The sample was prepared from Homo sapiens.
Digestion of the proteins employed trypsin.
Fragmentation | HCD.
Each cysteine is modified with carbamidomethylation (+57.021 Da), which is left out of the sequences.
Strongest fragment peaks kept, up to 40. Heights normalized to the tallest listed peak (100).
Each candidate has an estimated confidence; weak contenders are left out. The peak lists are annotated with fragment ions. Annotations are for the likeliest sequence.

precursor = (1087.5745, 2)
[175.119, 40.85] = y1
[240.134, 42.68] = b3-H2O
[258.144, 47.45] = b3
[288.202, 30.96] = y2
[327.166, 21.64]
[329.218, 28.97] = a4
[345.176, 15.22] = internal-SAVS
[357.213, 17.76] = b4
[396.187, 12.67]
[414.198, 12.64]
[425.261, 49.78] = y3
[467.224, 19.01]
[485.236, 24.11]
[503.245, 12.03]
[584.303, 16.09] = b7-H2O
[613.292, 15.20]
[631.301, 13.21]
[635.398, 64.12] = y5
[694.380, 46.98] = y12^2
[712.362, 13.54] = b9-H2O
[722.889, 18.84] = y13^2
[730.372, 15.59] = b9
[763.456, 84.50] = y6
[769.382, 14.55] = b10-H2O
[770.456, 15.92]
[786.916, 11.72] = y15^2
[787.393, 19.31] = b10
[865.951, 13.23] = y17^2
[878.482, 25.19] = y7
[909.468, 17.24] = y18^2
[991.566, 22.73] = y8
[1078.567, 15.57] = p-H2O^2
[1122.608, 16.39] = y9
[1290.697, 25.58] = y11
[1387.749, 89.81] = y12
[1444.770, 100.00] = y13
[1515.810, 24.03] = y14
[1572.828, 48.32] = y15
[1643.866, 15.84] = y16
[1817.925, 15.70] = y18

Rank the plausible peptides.
VSAVSSAGAGPPAMLDQPIHIR (prob. 99%)

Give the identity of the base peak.
m/z 1444.770: y13, the last 13 residues (GPPAMLDQPIHIR), charge 1+.

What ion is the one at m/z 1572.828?
The signal at m/z 1572.828 corresponds to y15, namely the last 15 residues (GAGPPAMLDQPIHIR), charge 1+.

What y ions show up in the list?
y1, y2, y3, y5, y6, y7, y8, y9, y11, y12, y13, y14, y15, y16, y17 and y18.

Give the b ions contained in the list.
b3, b4, b9 and b10.